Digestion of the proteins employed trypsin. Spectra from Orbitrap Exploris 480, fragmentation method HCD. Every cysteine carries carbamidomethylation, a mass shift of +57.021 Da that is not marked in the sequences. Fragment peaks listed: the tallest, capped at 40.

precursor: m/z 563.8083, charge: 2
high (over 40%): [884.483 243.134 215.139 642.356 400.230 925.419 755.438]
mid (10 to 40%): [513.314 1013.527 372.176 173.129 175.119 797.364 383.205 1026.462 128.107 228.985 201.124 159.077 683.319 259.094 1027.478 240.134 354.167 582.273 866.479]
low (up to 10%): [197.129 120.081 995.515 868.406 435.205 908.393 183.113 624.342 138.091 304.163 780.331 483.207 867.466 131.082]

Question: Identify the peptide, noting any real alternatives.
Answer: IEEIEPQIR
Probability: 99%

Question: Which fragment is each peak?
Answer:
  175.119 y1
  513.314 y4
  642.356 y5
  755.438 y6
  884.483 y7
  1013.527 y8
  243.134 b2
  372.176 b3
  624.342 y5-H2O
  866.479 y7-H2O
  995.515 y8-H2O
  354.167 b3-H2O
  215.139 a2
  259.094 internal EE

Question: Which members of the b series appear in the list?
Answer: b2 and b3.

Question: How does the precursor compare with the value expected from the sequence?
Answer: Theoretical m/z 563.8088; mass error -0.8 ppm.

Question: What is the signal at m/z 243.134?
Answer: The m/z 243.134 peak is b2, meaning the first 2 residues (IE), charge 1+.